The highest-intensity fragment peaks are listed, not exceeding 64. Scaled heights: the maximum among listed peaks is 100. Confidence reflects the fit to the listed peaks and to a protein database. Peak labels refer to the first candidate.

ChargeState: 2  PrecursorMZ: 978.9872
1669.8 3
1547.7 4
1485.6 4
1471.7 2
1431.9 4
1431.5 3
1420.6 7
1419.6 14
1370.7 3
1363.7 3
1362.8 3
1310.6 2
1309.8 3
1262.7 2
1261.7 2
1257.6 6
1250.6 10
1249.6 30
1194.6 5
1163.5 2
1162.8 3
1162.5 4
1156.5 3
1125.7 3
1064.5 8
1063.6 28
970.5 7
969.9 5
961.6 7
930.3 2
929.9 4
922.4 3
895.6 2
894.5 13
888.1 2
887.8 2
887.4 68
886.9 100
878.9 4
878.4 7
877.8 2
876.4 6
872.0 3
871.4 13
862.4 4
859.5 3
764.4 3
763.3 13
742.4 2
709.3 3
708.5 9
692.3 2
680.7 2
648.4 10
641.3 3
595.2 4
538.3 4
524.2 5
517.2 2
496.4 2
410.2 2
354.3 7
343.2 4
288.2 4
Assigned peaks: 288.2 [y2 +LR], 517.2 [y4 +ND], 648.4 [y5 +M], 763.3 [y6 +D], 862.4 [y7 +V], 1063.6 [y9 +SN], 1162.5 [y10 +V], 1249.6 [y11 +S], 1362.8 [y12 +I], 1419.6 [y13 +G], 1547.7 [y14 +Q], 886.9 [y16++ +PQ], 922.4 [y17++ +A], 410.2 [b4], 538.3 [b5 +Q], 595.2 [b6 +G], 708.5 [b7 +I], 894.5 [b9 +SV], 1194.6 [b12 +SNV], 1309.8 [b13 +D], 1669.8 [b16 +MND], 876.4 [b9-H2O], 709.3 [b7 iso1], 764.4 [y6 iso1], 895.6 [b9 iso1], 1064.5 [y9 iso1], 1250.6 [y11 iso1], 1310.6 [b13 iso1], 1363.7 [y12 iso1], 1420.6 [y13 iso1]
Proposed peptide: IAPQQGISVSNVDMNDLR, high
PTMs: none | Elemental formula: C81H137N25O29S | Error: -7.0 ppm | Matched intensity: 61% | Organism: Prymnesium parvum | Order taken from the database: P3-Q4, S10-N11, N15-D16, L17-R18

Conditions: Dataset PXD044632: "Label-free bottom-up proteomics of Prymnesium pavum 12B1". Organism(s): Prymnesium parvum. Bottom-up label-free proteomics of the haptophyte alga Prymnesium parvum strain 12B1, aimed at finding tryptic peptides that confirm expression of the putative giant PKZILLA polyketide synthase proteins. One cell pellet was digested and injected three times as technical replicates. Enzyme used for proteolysis: trypsin. Recorded with CID fragmentation (instrument: Orbitrap Fusion). Fragment m/z values are accurate only to about 0.5.